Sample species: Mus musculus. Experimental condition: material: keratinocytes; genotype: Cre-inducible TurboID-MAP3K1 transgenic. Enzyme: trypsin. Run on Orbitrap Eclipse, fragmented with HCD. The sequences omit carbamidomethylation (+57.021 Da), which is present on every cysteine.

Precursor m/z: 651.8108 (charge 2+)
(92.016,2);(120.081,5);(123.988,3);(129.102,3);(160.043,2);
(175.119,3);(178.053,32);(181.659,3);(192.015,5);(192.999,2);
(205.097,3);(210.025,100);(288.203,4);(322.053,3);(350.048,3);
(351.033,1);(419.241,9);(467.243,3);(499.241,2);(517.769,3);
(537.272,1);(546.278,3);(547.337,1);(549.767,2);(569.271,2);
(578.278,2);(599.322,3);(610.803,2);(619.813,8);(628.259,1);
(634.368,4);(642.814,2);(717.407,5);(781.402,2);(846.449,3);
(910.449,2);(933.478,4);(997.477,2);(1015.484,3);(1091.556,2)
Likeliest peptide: FGTSEM[Oxidation]SKPFR [0.99]
Mods: oxidation on M6 | Error: -0.3 ppm | Bond coverage: 9 of 10 | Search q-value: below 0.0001 | From protein: E3 SUMO-protein ligase RanBP2 (Ranbp2, Q9ERU9) | Protein's organism: Mus musculus | Measured neutral mass: 1301.607 Da | Order not fixed by the main ion series: P9-F10
Labelled peaks:
(92.016,2) ?;(120.081,5) imm F;(123.988,3) ?;(129.102,3) ?;(160.043,2) ?;
(175.119,3) y1;(178.053,32) ?;(181.659,3) ?;(192.015,5) ?;(192.999,2) ?;
(205.097,3) b2;(210.025,100) ?;(288.203,4) ?;(322.053,3) ?;(350.048,3) ?;
(351.033,1) ?;(419.241,9) y3;(467.243,3) y8-CH4SO++;(499.241,2) y8++;(517.769,3) y9-CH4SO++;
(537.272,1) ?;(546.278,3) y10-CH4SO++;(547.337,1) y4;(549.767,2) y9++;(569.271,2) y10-H2O++;
(578.278,2) y10++;(599.322,3) ?;(610.803,2) ?;(619.813,8) precursor-CH4SO++;(628.259,1) ?;
(634.368,4) y5;(642.814,2) precursor-H2O++;(717.407,5) y6-CH4SO;(781.402,2) y6;(846.449,3) y7-CH4SO;
(910.449,2) y7;(933.478,4) y8-CH4SO;(997.477,2) y8;(1015.484,3) ?;(1091.556,2) y10-CH4SO